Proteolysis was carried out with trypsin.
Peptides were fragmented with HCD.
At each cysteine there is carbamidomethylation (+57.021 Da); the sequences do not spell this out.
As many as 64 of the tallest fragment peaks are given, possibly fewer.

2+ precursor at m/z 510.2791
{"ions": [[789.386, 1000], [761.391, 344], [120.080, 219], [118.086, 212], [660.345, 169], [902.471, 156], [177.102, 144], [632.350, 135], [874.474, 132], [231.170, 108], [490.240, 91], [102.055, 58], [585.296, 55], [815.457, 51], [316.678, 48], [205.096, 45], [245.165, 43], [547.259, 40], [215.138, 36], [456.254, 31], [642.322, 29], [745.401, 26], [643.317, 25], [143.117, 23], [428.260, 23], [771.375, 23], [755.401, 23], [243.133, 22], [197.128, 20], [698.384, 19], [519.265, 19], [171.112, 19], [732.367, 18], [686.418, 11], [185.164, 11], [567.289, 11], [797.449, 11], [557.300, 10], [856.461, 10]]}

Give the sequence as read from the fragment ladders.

The precursor ion (m/z 510.2791, charge 2+) has a neutral mass of 1018.544 Da.

y-ion ladder, read starting at the C-terminus, from H2O plus a proton (19.018):
y1 118.086: +99.068 = V
y2 231.170: +113.084 = L/I
y? 686.418: +455.248 = unidentified residues
y? 815.457: +129.039 = E
Step from the final y ion to the whole peptide (MH+): 204.09 = a gap (could be F + G, in either order)

b series from the N-terminal end, starting value H+ (1.007):
b2 205.096: +204.089 = a gap (could be F + G, in either order)
b4 490.240: +285.144 = a gap (could be E + R, or V + W, in either order)
b5 547.259: +57.019 = G
b6 660.345: +113.086 = L/I
b7 789.386: +129.041 = E
b8 902.471: +113.085 = L/I
From: last b ion; to: whole peptide (MH+ - H2O); difference: 99.07 = V

Joining the ladders at b 490.240 and y 686.418: 156.10 = R

Combined: {204.089}ERGLELV. These steps give only the mass of each gap. Leu and Ile weigh the same, so both are written L.

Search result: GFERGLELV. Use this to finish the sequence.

GF weighs 204.090, for the gap of 204.089.
The peptide's calculated mass is 1018.545 Da.

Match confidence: 0.99
Ion assignments: b7 (789.386), a7 (761.391), F immonium (120.080), y1 (118.086), b6 (660.345), b8 (902.471), a2 (177.102), a6 (632.350), a8 (874.474), y2 (231.170), b4 (490.240), E immonium (102.055), y7 (815.457), b2 (205.096), b5 (547.259), int LE-28 (215.138), int ERGL (456.254), b6-17 (643.317), int GL-28 (143.117), b7-18 (771.375), int LE (243.133), a5 (519.265), int GL (171.112), y6 (686.418), y7-18 (797.449)